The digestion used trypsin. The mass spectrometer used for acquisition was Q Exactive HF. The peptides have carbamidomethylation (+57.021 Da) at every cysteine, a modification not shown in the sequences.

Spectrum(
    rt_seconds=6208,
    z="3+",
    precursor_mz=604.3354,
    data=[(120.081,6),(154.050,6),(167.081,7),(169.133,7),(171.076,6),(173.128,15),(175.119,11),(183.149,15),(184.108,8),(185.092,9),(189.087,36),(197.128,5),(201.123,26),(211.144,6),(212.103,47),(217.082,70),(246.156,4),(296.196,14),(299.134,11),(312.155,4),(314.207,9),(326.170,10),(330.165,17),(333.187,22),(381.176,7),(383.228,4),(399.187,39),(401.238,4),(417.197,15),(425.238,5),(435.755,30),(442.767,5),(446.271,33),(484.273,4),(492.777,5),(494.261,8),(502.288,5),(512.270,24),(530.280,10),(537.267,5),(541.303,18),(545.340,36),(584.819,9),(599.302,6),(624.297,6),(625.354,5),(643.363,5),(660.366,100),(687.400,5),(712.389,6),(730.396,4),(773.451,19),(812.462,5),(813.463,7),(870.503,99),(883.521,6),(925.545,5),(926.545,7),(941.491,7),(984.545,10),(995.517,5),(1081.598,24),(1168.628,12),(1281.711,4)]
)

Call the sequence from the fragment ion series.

Converting the precursor at m/z 604.3354 (3+) to neutral mass gives 1809.984 Da.

Beginning at water plus a proton (19.018), read the y ions from the C-terminus:
y1 175.119: +156.101 = R
y2 246.156: +71.037 = A
y3 333.187: +87.031 = S
y4 446.271: +113.084 = L/I
y5 545.340: +99.069 = V
y6 660.366: +115.026 = D
y7 773.451: +113.085 = L/I
y8 870.503: +97.052 = P
y9 984.545: +114.042 = N
y10 1081.598: +97.053 = P
y11 1168.628: +87.030 = S
y12 1281.711: +113.083 = L/I
Whole peptide (MH+) minus the last y ion: 529.28 = a gap of unknown composition

b series, read from the N-terminus, starting from a proton (1.007):
b2 217.082: +216.075 = tentatively D + T, or E + S, order unknown
b3 330.165: +113.083 = L/I
b4 417.197: +87.032 = S
b5 530.280: +113.083 = L/I
b6 643.363: +113.083 = L/I
b7 730.396: +87.033 = S
b9 941.491: +211.095 = tentatively N + P, order unknown

Partial sequence: (216.075 Da)LSLLSPNPLDVLSAR. L stands for leucine or isoleucine, which have the same mass.

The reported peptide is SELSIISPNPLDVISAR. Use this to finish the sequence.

SE accounts for the 216.075 gap (calc. 216.075).
The whole peptide comes to 1809.984 Da, against 1809.984 measured.

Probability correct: 99%
Identified fragments: 660.366 y6, 870.503 y8, 217.082 b2, 212.103 int(PN), 399.187 b4-H2O, 545.340 y5, 189.087 a2, 446.271 y4, 435.755 y8(2+), 201.123 int(LS), 1081.598 y10, 512.270 b5-H2O, 333.187 y3, 773.451 y7, 541.303 y10(2+), 330.165 b3, 173.128 int(LS-CO), 183.149 int(PL-CO), 417.197 b4, 296.196 int(LSI-H2O), 1168.628 y11, 175.119 y1, 299.134 int(SPN), 984.545 y9, 530.280 b5, 326.170 int(PLD), 584.819 y11(2+), 185.092 int(SP), 314.207 int(LSI), 184.108 int(PN-CO), 167.081 int(SP-H2O), 941.491 b9, 211.144 int(PL), 712.389 b7-H2O, 643.363 b6, 502.288 a5, 425.238 int(PLDV), 537.267 int(PNPLD), 492.777 y9(2+), 625.354 b6-H2O, 1281.711 y12, 246.156 y2, 730.396 b7, 312.155 b3-H2O, 401.238 int(SIIS)